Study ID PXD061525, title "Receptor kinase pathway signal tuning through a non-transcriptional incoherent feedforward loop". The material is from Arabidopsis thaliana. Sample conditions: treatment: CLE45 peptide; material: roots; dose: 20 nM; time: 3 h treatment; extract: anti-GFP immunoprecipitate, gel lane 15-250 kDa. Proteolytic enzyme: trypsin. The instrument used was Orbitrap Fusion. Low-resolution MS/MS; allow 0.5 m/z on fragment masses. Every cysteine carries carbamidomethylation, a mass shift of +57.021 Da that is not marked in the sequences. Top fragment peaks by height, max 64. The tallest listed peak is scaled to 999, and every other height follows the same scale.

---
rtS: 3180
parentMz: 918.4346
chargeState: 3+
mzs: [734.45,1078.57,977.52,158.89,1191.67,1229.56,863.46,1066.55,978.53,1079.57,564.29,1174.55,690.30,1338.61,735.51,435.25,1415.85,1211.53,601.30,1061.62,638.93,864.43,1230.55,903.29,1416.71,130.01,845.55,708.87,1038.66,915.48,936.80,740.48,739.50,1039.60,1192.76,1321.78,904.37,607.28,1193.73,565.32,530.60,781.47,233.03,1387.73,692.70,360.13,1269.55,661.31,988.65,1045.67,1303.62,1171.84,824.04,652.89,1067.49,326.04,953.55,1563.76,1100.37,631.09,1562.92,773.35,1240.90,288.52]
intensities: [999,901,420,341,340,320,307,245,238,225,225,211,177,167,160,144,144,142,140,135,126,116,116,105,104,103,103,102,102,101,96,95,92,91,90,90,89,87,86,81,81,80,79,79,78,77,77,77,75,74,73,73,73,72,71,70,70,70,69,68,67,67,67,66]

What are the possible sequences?
1. ETFAWMHYYWFLTNEGIEFLR (confidence 99%)

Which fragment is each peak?
y3	435.25
y4	564.29
y6	734.45
y7	863.46
y8	977.52
y9	1078.57
y10	1191.67
y11	1338.61
b7	903.29
b8	1066.55
b9	1229.56
y7-H2O	845.55
y9-NH3	1061.62
y20-H2O(2+)	1303.62
b3-H2O	360.13
b9-H2O	1211.53
a5	607.28
Imm-W	158.89
y4 M+1	565.32
y6 M+1	735.51
y7 M+1	864.43
y8 M+1	978.53
b8 M+1	1067.49
y9 M+1	1079.57
y10 M+1	1192.76
b9 M+1	1230.55

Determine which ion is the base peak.
For m/z 734.45, the assignment is y6: the last 6 residues (GIEFLR), charge 1+.

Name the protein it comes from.
Small ribosomal subunit protein eS10z (RPS10A, Q9SW09), residues 57 to 77 (not unique: other genes encoding it, 6).

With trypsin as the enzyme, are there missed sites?
Missed sites: 0.